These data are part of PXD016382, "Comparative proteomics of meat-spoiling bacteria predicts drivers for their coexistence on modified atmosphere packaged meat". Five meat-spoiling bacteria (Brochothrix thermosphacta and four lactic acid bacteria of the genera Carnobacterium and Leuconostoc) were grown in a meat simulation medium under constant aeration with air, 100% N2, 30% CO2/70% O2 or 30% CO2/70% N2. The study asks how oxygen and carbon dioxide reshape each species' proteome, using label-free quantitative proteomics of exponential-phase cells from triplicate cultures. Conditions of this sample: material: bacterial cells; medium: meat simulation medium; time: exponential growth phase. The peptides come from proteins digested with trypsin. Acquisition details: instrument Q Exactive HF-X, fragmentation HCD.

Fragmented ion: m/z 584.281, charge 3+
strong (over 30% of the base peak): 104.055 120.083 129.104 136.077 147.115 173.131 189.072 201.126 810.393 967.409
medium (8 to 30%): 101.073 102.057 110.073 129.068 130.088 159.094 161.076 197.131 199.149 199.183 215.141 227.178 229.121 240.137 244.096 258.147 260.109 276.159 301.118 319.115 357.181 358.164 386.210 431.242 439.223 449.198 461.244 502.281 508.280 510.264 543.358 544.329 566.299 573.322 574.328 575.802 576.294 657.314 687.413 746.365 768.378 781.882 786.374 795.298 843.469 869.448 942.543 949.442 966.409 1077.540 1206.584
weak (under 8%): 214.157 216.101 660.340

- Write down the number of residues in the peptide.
  Length: 15 residues.

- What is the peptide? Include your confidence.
  MGAGDIEKYEFAYEK [near certain, 99%]

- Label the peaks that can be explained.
  y1+ at 147.115 | y2+ at 276.159 | y3+ at 439.223 | y4+ at 510.264 | y6+ at 786.374 | y7+ at 949.442 | y8+ at 1077.540 | y9+ at 1206.584 | y10++ at 660.340 | y12++ at 746.365 | y13++ at 781.882 | y14++ at 810.393 | b2+ at 189.072 | b3+ at 260.109 | y1-H2O+ at 129.104 | y1-NH3+ at 130.088 | y2-H2O+ at 258.147 | a2+ at 161.076 | internal GA-CO at 101.073 | internal GA at 129.068 | internal DI-CO at 201.126 | internal DI at 229.121 | internal AGD at 244.096 | internal GAGD at 301.118 | internal AGDI at 357.181 | internal DIE at 358.164 | Imm-E at 102.057 | Imm-M at 104.055 | Imm-F at 120.083 | Imm-Y at 136.077

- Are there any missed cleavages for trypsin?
  1, on the C-terminal side of K8.

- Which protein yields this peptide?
  UDP-N-acetylmuramate--L-alanine ligase (murC, A0AB35FX67, Leuconostoc gelidum), residues 420 to 434; the same sequence is also encoded elsewhere (other genes: 1).